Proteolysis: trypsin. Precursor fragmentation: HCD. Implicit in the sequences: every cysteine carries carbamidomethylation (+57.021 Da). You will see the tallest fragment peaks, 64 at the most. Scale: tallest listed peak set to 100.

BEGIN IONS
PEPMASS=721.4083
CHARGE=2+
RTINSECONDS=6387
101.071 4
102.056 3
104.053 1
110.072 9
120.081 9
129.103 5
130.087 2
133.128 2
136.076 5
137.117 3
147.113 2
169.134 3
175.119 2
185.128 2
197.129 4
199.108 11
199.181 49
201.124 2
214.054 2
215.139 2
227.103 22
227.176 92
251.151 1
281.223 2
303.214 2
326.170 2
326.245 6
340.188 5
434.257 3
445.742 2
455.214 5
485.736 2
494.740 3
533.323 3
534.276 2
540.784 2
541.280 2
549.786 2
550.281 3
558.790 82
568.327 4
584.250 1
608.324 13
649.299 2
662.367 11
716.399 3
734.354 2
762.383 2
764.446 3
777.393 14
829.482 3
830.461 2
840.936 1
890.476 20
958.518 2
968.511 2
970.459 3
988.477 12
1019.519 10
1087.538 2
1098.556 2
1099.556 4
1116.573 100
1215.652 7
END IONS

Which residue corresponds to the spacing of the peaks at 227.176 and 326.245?
The observed gap, 99.069, agrees with the residue mass of valine (V), 99.068.

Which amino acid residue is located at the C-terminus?
The residue is lysine (K).

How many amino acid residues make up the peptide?
Residues: 12.

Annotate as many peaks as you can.
  147.113 y1
  303.214 y2
  434.257 y3
  533.323 y4
  662.367 y5
  777.393 y6
  890.476 y7
  445.742 y7^2
  1019.519 y8
  1116.573 y9
  558.790 y9^2
  1215.652 y10
  608.324 y10^2
  227.176 b2
  326.245 b3
  129.103 y1-H2O
  130.087 y1-NH3
  1098.556 y9-H2O
  1099.556 y9-NH3
  549.786 y9-H2O^2
  550.281 y9-NH3^2
  199.181 a2
  169.134 VP-CO internal
  197.129 VP internal
  199.108 PE-CO internal
  227.103 PE internal
  326.170 VPE internal
  340.188 PEI internal
  455.214 PEID internal
  102.056 imm E
  104.053 imm M

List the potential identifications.
  LLVPEIDEVMRK [firm]

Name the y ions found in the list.
y1, y2, y3, y4, y5, y6, y7, y8, y9 and y10.

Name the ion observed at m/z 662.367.
m/z 662.367: y5, the last 5 residues (EVMRK), charge 1+.